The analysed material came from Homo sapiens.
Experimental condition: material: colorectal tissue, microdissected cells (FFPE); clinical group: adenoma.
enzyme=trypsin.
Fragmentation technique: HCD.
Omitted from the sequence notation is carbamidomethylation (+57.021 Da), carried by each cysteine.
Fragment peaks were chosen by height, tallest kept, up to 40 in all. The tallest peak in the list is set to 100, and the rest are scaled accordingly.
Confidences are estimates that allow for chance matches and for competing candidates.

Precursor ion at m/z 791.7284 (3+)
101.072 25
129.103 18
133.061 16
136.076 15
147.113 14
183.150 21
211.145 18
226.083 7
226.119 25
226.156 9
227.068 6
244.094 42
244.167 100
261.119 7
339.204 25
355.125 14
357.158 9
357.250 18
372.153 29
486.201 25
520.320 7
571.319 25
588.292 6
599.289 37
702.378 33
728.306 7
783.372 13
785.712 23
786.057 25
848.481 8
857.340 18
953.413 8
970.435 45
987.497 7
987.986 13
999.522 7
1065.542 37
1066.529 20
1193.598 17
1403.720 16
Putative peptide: DQQPQMELPLQGCNITYIPK (confidence 99%)
Mods: only the fixed ones; Formula: C103H165N27O33S2; Theoretical neutral mass: 2372.1505 Da; Measured neutral mass: 2372.163 Da; Order taken from the database: D1-Q2, P4-M6, P9-L10, G12-C13, N14-T16
Labelled peaks: 101.072 is Imm-Q; 129.103 is y1-18; 136.076 is Imm-Y; 147.113 is y1; 183.150 is int(LP-28); 211.145 is int(LP); 226.083 is b2-18; 226.119 is int(QP); 226.156 is y2-18; 227.068 is b2-17; 244.094 is b2; 244.167 is y2; 339.204 is int(PLQ); 355.125 is b3-17; 357.158 is int(PQM); 357.250 is y3; 372.153 is b3; 486.201 is int(PQME); 520.320 is y4; 588.292 is y10-18^2+; 599.289 is int(PQMEL); 702.378 is y12^2+; 728.306 is b6; 785.712 is precursor-18^3+; 786.057 is precursor-17^3+; 848.481 is y7; 857.340 is b7; 953.413 is b8-17; 970.435 is b8; 1065.542 is y9; 1193.598 is y10